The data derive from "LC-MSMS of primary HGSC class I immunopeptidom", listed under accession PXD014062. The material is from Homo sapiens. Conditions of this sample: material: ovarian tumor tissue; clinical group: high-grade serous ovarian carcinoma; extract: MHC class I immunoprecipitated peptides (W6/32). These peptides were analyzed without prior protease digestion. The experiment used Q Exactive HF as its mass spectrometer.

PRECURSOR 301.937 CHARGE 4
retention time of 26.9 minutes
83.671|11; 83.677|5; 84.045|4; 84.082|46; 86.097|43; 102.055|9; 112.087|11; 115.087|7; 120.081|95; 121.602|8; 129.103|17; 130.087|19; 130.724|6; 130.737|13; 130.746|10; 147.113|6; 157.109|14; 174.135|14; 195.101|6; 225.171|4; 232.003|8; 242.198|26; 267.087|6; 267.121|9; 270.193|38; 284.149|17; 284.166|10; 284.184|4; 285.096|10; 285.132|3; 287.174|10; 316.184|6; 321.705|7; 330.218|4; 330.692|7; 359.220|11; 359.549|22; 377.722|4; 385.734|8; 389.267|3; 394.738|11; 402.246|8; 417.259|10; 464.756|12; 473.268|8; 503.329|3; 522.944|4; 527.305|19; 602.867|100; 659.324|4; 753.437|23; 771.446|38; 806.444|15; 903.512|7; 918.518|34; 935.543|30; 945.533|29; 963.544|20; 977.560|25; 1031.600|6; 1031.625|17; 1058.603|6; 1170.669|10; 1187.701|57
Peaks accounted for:
mz,ion
84.045,immonium E-H2O
84.082,immonium K-NH3
86.097,immonium L/I
102.055,immonium E
112.087,immonium R-NH3
120.081,immonium F
129.103,y1-H2O
130.087,y1-NH3
147.113,y1
242.198,a2
270.193,b2
321.705,y5-NH3²⁺
330.218,y5²⁺
385.734,y6-H2O²⁺
389.267,a3
394.738,y6²⁺
402.246,precursor³⁺
417.259,b3
464.756,b7-NH3²⁺
473.268,b7²⁺
503.329,y4
602.867,precursor²⁺
771.446,y6-NH3
918.518,y7-NH3
935.543,y7
945.533,b7
1031.600,y8-NH3
1058.603,b8
Ranking: {"RLFERSRIK": "99%"}
Mods: none
Elemental formula: C53H93N19O13
Calculated mass: 1203.7200 Da
Matched intensity: 60%
Bonds covered: 6 of 8
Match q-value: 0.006
Neutral mass: 1203.719 Da
Order taken from the database: R1-L2, S6-R7